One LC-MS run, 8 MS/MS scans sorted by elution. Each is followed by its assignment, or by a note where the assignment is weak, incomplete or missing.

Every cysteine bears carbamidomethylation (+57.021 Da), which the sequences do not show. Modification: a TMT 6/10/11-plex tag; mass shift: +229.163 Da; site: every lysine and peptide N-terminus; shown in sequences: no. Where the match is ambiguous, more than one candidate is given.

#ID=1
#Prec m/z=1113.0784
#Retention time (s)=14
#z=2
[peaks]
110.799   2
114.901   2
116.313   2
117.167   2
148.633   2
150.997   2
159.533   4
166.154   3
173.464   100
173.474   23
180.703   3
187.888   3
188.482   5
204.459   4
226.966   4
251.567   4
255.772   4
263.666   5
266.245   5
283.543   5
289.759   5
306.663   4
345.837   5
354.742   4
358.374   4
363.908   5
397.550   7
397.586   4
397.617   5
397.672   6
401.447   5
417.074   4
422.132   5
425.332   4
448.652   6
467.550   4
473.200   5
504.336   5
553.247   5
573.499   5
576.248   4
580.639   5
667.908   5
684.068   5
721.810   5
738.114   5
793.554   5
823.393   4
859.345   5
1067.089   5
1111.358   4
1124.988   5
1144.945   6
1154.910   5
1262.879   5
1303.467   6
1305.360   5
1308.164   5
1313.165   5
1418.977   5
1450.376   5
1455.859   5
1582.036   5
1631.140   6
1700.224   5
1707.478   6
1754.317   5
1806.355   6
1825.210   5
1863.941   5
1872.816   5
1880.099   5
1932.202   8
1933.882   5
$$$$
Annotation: -
Hits: no peptide assigned

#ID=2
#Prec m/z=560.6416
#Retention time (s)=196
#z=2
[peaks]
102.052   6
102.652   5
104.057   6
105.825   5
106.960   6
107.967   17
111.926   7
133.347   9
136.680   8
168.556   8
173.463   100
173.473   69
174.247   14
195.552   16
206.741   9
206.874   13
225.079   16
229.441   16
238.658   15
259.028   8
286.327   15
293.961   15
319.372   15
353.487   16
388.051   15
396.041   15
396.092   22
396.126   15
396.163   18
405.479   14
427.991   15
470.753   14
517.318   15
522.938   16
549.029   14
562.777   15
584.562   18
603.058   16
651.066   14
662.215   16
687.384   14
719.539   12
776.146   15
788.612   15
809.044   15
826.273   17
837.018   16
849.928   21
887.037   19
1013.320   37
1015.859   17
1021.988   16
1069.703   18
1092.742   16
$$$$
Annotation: -
Hits: unknown

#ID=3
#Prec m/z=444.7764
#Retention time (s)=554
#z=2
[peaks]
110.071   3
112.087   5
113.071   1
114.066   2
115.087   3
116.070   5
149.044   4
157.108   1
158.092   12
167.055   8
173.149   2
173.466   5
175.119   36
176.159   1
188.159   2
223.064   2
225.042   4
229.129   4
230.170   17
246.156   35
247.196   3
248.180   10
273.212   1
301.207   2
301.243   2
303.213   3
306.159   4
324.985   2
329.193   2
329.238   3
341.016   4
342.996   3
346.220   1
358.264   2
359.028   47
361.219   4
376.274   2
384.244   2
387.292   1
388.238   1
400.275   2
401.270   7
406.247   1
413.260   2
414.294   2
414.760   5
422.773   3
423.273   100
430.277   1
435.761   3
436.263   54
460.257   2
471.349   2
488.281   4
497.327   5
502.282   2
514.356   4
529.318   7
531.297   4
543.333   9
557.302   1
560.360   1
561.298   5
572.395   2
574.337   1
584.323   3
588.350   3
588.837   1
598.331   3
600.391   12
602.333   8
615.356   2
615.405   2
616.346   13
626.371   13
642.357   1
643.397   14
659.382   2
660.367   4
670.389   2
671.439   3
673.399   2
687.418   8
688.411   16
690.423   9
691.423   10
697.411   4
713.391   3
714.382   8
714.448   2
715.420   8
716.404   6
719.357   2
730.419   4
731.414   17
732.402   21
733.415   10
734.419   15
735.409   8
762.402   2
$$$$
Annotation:
* 175.119 = y1 +R
* 430.277 = y4 +GVV
* 588.350 = y6 +SA
* 301.207 = b1 +A
* 388.238 = b2 +S
* 157.108 = y1-H2O
* 158.092 = y1-NH3
* 273.212 = a1
* 436.263 = p-NH3²⁺
* 112.087 = immonium R-NH3
* 230.170 = tag ion
Hits:
1. ASAGVVR - 0.55

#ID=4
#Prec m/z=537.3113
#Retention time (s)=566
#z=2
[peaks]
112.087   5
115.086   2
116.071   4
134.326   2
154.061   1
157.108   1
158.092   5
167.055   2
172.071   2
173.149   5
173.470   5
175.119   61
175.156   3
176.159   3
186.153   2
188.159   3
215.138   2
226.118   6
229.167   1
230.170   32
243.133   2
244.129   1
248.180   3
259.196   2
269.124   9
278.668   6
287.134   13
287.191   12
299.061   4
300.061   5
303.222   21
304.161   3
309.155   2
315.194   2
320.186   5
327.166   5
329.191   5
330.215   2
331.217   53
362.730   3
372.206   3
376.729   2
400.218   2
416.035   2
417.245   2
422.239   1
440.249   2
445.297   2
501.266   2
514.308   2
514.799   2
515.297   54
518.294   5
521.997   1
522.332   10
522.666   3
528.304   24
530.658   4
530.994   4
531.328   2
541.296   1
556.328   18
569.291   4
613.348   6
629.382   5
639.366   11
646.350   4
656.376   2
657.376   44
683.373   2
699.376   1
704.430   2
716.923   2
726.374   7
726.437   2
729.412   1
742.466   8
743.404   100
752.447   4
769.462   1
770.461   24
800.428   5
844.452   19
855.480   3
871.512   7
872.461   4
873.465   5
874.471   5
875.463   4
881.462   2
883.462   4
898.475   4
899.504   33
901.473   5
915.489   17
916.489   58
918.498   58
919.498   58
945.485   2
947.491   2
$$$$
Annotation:
* 175.119 = y1 +R
* 304.161 = y2 +E
* 417.245 = y3 +I
* 518.294 = y4 +T
* 646.350 = y5 +Q
* 743.404 = y6 +P
* 372.206 = y6²⁺
* 331.217 = b1 +T
* 556.328 = b3 +PQ
* 657.376 = b4 +T
* 770.461 = b5 +I
* 899.504 = b6 +E
* 157.108 = y1-H2O
* 158.092 = y1-NH3
* 287.134 = y2-NH3
* 400.218 = y3-NH3
* 501.266 = y4-NH3
* 726.374 = y6-NH3
* 639.366 = b4-H2O
* 752.447 = b5-H2O
* 303.222 = a1
* 629.382 = a4
* 742.466 = a5
* 871.512 = a6
* 528.304 = p-H2O²⁺
* 215.138 = internal-TI
* 226.118 = internal-PQ
* 243.133 = internal-IE
* 309.155 = internal-PQT-H2O
* 327.166 = internal-PQT
* 440.249 = internal-PQTI
* 569.291 = internal-PQTIE
* 112.087 = immonium R-NH3
* 230.170 = tag ion
Hits:
1. TPQTIER - 0.95
Explained intensity: 53%
Organism: Chaetomium thermophilum
Order not shown by the fragments: none

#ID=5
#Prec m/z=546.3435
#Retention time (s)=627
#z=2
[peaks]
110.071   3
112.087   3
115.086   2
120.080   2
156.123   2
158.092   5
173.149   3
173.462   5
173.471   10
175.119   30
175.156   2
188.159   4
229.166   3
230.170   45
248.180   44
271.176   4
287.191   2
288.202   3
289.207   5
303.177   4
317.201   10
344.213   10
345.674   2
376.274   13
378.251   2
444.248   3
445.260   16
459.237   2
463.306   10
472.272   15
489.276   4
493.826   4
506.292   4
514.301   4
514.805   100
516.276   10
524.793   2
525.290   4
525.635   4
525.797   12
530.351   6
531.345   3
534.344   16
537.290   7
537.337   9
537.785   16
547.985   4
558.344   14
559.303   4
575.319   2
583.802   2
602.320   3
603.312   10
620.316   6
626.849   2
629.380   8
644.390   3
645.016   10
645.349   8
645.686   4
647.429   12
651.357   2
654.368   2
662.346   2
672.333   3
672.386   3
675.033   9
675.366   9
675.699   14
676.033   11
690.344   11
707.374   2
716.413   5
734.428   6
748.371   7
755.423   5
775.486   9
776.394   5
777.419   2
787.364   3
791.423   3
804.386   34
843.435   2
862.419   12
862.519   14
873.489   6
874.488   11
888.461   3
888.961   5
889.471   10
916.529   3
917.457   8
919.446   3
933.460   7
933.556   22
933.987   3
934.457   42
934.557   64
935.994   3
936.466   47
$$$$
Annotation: -
Hits: no peptide assigned
Seems to contain ions of: NQMSNLR/2 at m/z 546.29, with y1 175.119, y2 288.202, b2 472.272, y4 489.276, b3 603.312, y5 620.316, b4 690.344, b5 804.386

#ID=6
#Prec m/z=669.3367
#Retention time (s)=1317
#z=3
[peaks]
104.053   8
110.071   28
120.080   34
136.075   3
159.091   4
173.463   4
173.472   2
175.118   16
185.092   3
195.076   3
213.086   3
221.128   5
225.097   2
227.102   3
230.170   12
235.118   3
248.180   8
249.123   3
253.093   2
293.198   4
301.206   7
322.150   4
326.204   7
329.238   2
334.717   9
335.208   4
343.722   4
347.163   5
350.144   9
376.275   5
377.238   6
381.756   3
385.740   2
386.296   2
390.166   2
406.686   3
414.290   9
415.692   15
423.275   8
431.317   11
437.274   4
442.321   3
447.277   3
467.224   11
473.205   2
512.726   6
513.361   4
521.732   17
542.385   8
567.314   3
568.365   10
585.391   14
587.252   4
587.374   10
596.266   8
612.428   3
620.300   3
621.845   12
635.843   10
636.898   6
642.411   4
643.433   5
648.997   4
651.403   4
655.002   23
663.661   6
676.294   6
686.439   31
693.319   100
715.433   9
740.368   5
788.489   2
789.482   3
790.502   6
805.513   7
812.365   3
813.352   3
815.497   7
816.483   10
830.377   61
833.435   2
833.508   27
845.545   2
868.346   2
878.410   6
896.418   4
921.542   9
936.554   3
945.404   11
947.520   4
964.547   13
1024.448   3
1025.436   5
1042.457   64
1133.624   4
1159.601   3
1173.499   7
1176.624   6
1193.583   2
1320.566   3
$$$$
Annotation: -
Hits: unassigned

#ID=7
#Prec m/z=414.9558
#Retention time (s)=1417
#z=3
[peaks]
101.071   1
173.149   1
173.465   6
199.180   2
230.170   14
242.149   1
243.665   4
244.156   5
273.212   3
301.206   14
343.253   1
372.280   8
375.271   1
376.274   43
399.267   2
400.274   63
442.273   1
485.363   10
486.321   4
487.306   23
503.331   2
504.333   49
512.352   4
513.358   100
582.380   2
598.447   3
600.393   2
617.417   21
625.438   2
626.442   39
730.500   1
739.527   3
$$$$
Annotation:
* 376.274 = y1 +K
* 504.333 = y2 +Q
* 617.417 = y3 +L
* 730.500 = y4 +I
* 301.206 = b1 +A
* 400.274 = b2 +V
* 513.358 = b3 +I
* 626.442 = b4 +I
* 739.527 = b5 +L
* 486.321 = y2-H2O
* 487.306 = y2-NH3
* 244.156 = y2-NH3²⁺
* 600.393 = y3-NH3
* 273.212 = a1
* 372.280 = a2
* 485.363 = a3
* 598.447 = a4
* 242.149 = internal-LQ
* 101.071 = immonium Q
* 230.170 = tag ion
Hits:
1. AVIILQK - 0.98
Explained intensity: 93%
Organism: Chaetomium thermophilum
Order not shown by the fragments: none

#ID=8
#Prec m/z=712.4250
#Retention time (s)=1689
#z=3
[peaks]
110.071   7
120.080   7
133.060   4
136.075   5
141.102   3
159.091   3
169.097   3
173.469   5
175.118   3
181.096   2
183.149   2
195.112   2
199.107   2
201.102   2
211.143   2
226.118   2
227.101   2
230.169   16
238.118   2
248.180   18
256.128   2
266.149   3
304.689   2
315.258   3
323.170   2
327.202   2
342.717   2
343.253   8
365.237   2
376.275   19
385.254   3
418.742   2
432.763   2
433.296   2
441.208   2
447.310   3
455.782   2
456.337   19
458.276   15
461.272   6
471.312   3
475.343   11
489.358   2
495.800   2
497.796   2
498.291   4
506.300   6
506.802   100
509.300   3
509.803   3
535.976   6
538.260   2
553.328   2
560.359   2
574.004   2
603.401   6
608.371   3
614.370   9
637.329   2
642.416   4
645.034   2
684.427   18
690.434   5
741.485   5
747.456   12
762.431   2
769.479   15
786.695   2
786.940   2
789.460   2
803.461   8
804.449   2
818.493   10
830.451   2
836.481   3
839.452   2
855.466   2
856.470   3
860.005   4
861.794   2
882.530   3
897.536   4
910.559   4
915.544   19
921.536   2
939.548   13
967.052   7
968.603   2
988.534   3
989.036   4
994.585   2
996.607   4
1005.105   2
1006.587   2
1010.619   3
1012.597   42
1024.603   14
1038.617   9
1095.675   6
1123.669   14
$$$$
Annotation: -
Hits: none found

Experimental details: The origin of the sample is Thermochaetoides thermophila. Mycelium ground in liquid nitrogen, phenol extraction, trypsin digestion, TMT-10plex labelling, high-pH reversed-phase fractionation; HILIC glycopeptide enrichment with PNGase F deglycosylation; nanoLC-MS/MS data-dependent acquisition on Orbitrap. Sample conditions: strain: CGMCC 3.17990; material: mycelium; medium: CCM medium; time: 3 days growth; temperature: 30, 50 and 55 °C mixed in one TMT set; fraction: 13. Enzymatic digestion was performed using trypsin. Instrument = Q Exactive Plus; fragmentation = HCD.